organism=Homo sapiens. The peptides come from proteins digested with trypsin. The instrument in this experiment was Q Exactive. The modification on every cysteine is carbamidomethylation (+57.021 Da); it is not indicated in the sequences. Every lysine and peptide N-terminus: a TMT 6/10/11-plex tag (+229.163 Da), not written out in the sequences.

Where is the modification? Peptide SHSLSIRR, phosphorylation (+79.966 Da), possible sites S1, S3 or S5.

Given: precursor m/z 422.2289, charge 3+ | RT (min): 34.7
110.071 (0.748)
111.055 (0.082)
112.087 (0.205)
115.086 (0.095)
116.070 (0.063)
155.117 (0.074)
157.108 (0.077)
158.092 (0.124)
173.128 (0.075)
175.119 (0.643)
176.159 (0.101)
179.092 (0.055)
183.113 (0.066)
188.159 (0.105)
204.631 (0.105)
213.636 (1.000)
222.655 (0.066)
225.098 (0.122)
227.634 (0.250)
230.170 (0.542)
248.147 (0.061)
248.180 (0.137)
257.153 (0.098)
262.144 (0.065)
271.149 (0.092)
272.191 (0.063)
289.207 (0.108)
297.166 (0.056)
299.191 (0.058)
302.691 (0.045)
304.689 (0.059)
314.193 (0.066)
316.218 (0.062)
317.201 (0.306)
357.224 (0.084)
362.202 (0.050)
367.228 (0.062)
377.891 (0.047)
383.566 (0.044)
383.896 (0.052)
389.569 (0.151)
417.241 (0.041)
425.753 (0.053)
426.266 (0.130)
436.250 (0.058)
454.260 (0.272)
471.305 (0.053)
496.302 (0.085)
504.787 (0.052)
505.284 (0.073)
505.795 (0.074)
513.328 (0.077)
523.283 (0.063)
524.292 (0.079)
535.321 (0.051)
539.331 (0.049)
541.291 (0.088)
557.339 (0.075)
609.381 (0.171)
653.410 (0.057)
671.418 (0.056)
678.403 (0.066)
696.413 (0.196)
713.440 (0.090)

The modification is located at S5, i.e. SHSLS(+79.97)IRR. What is seen for b3++ at 271.149 and b3 at 541.291 fits S5 and does not fit S3. With the modification on S5 there is a fit to b2++ at 227.634, b1 at 317.201 and b2 at 454.260; with it on S1 there is not.

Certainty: 0.95
What each peak is: 175.119 y1, 222.655 y3++, 317.201 b1, 454.260 b2, 227.634 b2++, 541.291 b3, 271.149 b3++, 157.108 y1-H2O, 158.092 y1-NH3, 314.193 y2-NH3, 513.328 y4-H3PO4, 713.440 y6-H3PO4, 357.224 y6-H3PO4++, 425.753 y7-H3PO4++, 436.250 b2-H2O, 523.283 b3-H2O, 262.144 b3-H2O++, 362.202 b5-H3PO4++, 289.207 a1, 426.266 a2, 389.569 parent-H3PO4+++, 225.098 internal HS, 110.071 immonium H, 112.087 immonium R-NH3, 230.170 cleaved tag